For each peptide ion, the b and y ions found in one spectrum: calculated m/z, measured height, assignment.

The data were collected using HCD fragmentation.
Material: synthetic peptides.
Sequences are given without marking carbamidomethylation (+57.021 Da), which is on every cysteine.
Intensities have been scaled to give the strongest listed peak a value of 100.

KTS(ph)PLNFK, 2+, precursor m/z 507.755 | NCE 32
147.113 40 y1
230.150 19 b2
261.158 1 y4++
294.181 31 y2
309.684 3 y5++
397.148 8 b3
408.224 34 y3
521.308 8 y4
607.285 7 b5
618.361 100 y5
721.328 14 b6
785.359 9 y6
868.396 5 b7
886.407 14 y7

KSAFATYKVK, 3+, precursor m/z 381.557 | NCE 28
147.113 32 y1
216.134 4 b2
246.181 41 y2
253.142 3 b5++
269.173 15 y4++
287.171 18 b3
303.666 1 b6++
319.697 31 y5++
355.216 8 y6++
374.276 51 y3
428.750 31 y7++
434.240 55 b4
464.269 14 y8++
498.779 17 b9++
505.277 41 b5
507.785 37 y9++
537.340 100 y4
606.325 6 b6
638.387 91 y5
709.424 64 y6
769.388 5 b7
856.493 27 y7

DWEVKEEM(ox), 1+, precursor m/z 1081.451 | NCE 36
166.053 8 y1
295.096 4 y2
302.114 75 b2
424.138 2 y3
431.156 100 b3
530.225 15 b4
552.233 35 y4
651.302 11 y5
658.320 2 b5
780.344 3 y6
787.362 24 b6
916.405 9 b7

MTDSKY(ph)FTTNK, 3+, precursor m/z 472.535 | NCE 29
147.113 21 y1
233.095 10 b2
261.156 12 y2
362.203 7 y3
463.251 6 y4
491.226 9 y7++
534.742 60 y8++
592.255 54 y9++
610.320 6 y5
642.779 100 y10++
853.349 29 y6
1068.476 6 y8

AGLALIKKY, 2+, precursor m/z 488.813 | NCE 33
129.066 13 b2
182.081 44 y1
242.150 100 b3
310.176 75 y2
313.187 48 b4
332.723 10 y5++
368.242 44 y6++
398.276 24 b8++
424.784 36 y7++
426.271 28 b5
438.271 64 y3
453.295 46 y8++
539.355 6 b6
551.355 51 y4
664.439 65 y5
735.476 92 y6
795.545 6 b8
848.560 7 y7
905.582 11 y8

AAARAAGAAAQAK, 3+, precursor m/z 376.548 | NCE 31
143.081 33 b2
147.113 19 y1
214.119 2 b3
218.150 24 y2
285.161 4 b7++
320.680 8 b8++
346.208 3 y3
356.198 5 b9++
417.246 3 y4
441.257 4 b5
457.762 24 y10++
488.283 2 y5
493.281 100 y11++
512.294 3 b6
528.799 50 y12++
569.315 19 b7
616.341 3 y7
640.353 28 b8
687.378 4 y8
711.390 10 b9
910.485 5 b11

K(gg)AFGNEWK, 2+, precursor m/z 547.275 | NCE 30
147.113 20 y1
314.182 23 b2
333.192 38 y2
461.251 17 b3
462.235 6 y3
518.272 2 b4
576.278 5 y4
632.315 3 b5
633.299 34 y5
761.358 20 b6
780.367 100 y6
851.405 44 y7
947.437 6 b7

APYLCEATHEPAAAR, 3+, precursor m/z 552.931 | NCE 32
169.097 23 b2
175.119 7 y1
243.145 7 y5++
246.156 3 y2
317.193 4 y3
332.160 11 b3
376.196 8 y7++
388.230 6 y4
426.720 5 y8++
445.245 4 b4
462.238 6 y9++
485.283 100 y5
522.234 5 b9++
526.760 9 y10++
586.756 4 b10++
605.275 1 b5
606.775 60 y11++
614.326 25 y6
663.317 70 y12++
734.318 3 b6
744.849 68 y13++
751.385 22 y7
793.375 13 y14++
852.432 15 y8
906.403 1 b8
923.469 11 y9
1052.512 9 y10
1212.543 7 y11